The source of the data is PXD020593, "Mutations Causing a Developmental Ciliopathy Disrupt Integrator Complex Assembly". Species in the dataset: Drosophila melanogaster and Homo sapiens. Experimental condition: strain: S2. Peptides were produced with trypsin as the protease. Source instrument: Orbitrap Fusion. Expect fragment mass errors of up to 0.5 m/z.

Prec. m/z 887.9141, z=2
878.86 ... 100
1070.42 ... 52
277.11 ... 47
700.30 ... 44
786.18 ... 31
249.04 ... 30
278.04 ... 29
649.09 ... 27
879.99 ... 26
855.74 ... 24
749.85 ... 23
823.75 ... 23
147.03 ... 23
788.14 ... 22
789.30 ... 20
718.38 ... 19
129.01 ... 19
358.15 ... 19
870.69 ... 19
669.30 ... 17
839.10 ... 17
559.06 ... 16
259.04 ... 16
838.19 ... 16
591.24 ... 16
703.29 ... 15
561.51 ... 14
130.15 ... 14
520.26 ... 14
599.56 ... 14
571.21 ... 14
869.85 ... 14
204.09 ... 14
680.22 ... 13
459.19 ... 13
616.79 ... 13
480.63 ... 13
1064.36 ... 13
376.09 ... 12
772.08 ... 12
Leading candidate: EFVNSQGLNHEQNMK
Posterior probability: 0.99
PTMs: none
Chemical formula: C74H115N23O26S
Share of listed intensity explained: 50%
Bonds covered: 7 of 14
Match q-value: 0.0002
Observed mass: 1773.814 Da
Residues whose order the peaks leave open: E1-F2, N4-Q6, G7-N9, Q12-M14
Fragment annotation:
- 878.86: prec-H2O^2+
- 1070.42: y9
- 277.11: b2
- 700.30: y12^2+
- 786.18: y6
- 249.04: a2
- 649.09: y5
- 147.03: y1
- 129.01: y1-H2O
- 358.15: b3-H2O
- 559.06: b5-H2O
- 259.04: b2-H2O
- 520.26: y4
- 376.09: b3